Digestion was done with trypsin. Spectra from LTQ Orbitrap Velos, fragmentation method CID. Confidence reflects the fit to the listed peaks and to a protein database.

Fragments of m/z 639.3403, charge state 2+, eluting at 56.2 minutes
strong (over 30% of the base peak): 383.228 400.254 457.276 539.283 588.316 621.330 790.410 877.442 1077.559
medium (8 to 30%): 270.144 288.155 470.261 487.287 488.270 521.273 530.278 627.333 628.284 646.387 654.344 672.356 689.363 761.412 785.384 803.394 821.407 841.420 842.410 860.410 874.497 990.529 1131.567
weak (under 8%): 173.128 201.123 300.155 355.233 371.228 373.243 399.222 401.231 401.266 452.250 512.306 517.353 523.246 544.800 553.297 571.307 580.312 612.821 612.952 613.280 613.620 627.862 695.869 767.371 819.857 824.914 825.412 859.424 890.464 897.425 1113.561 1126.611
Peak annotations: 400.254 -> y4, 457.276 -> y5 +G, 588.316 -> y6 +M, 689.363 -> y7 +T, 790.410 -> y8 +T, 877.442 -> y9 +S, 990.529 -> y10 +I, 1077.559 -> y11 +S, 539.283 -> y11++, 201.123 -> b2 +SI, 288.155 -> b3 +S, 488.270 -> b5 +IS, 821.407 -> b8 +TTM, 1131.567 -> b12, 859.424 -> y9-H2O, 530.278 -> y11-H2O++, 270.144 -> b3-H2O, 383.228 -> b4-H2O, 470.261 -> b5-H2O, 571.307 -> b6-H2O, 672.356 -> b7-H2O, 803.394 -> b8-H2O, 860.410 -> b9-H2O, 1113.561 -> b12-H2O, 173.128 -> a2
Leading candidate: SISISTTMGPGVK
ID confidence: 99%
Modifications: none
Precursor mass error: -2.8 ppm
Bond coverage: 9 of 12
Precursor neutral mass: 1276.666 Da